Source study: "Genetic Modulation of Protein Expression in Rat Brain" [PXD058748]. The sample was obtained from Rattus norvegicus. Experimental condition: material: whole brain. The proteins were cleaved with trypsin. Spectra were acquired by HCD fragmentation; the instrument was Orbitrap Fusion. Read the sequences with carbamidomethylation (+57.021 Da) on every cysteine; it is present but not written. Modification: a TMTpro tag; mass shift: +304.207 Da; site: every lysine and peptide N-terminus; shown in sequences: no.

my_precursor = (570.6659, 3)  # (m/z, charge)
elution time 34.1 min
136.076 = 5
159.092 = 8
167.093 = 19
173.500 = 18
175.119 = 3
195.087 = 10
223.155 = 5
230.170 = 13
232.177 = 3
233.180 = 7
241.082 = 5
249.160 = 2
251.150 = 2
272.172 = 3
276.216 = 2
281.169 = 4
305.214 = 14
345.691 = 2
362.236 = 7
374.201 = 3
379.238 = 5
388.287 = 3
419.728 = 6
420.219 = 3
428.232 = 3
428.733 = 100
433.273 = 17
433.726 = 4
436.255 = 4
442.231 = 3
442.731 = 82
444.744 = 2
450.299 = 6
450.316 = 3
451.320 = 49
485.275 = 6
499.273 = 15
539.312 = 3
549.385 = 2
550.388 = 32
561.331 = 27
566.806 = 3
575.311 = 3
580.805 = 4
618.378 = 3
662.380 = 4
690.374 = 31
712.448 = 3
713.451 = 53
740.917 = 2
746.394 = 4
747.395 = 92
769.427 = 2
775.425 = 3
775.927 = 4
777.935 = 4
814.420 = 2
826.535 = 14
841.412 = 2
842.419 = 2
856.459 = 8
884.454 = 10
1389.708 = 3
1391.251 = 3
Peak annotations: y1 +K 451.32; y2 +V 550.39; y3 +Y 713.45; y4 +I 826.54; b1 +G 362.24; b2 +A 433.27; b3 +Q 561.33; b4 +E 690.37; b5 +G 747.40; b6 +H 884.45; b6^2 442.73; b7^2 +I 499.27; b8^2 +Y 580.81; b6-18^2 433.73; a4 662.38; a6 856.46; internal-GH-28 167.09; internal-GH 195.09; internal-HI-28 223.16; internal-HI 251.15; immonium Y 136.08; intact tag 305.21
Candidates:
#1 GAQEGHIYVK 99%
PTMs: only the fixed ones
Formula: C65[13C]14H126N16[15N]4O21
Cleavages seen: 9 of 9
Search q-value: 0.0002
Order taken from the database: none